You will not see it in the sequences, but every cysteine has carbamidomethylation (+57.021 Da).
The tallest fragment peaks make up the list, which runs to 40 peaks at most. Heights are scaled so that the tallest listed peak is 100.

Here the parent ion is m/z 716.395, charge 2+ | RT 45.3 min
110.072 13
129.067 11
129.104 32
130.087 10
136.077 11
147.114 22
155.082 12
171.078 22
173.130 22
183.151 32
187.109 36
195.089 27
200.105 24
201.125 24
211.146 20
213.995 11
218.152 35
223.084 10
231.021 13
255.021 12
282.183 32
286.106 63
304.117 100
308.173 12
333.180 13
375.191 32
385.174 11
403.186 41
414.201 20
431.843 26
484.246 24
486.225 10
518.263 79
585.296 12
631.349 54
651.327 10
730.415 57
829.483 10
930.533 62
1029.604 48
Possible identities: {"TSDVVTVVLGQDAK": 0.99}
Modifications: none; Elemental formula: C61H106N16O23; Calculated mass: 1430.7617 Da; Intensity explained: 69%; Backbone bonds with an ion: 10 of 13; Stretches of unproven order: T1-D3, G10-Q11
Matched peaks: y1 (147.114); y2 (218.152); y3 (333.180); y5 (518.263); y6 (631.349); y7 (730.415); y8 (829.483); y9 (930.533); y10 (1029.604); b3 (304.117); b4 (403.186); y1-H2O (129.104); y1-NH3 (130.087); y2-NH3 (201.125); b2-H2O (171.078); b3-H2O (286.106); b4-H2O (385.174); b5-H2O (484.246); b6-H2O (585.296); a4 (375.191); int. LGQD (414.201)

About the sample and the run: The material is from Homo sapiens. Fragmentation used: HCD.